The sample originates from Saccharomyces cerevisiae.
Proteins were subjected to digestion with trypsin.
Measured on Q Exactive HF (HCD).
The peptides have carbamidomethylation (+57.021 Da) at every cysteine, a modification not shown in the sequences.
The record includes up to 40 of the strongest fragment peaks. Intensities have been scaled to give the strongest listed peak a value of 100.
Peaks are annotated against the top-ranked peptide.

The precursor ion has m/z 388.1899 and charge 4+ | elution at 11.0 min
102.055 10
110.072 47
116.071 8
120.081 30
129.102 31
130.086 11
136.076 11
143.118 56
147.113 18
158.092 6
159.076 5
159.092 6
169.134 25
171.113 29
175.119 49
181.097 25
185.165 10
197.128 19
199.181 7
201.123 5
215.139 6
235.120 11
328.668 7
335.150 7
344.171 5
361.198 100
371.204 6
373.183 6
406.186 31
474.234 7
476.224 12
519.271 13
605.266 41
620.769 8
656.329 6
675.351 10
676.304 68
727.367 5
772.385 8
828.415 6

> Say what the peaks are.
110.072 [Imm-H], 158.092 [y1-NH3], 169.134 [a2], 175.119 [y1], 197.128 [b2], 328.668 [y5 2+], 335.150 [y2], 406.186 [y3], 474.234 [y8-H2O 2+], 519.271 [y4], 620.769 [y10 2+], 656.329 [y5], 727.367 [y6], 828.415 [y7]

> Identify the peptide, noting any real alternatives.
PVLDCHTAHIACR
Match confidence: very high

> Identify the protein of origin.
Elongation factor 1-alpha (TEF1, P02994), residues 357 to 369.

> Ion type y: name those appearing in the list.
y1, y2, y3, y4, y5, y6, y7 and y10.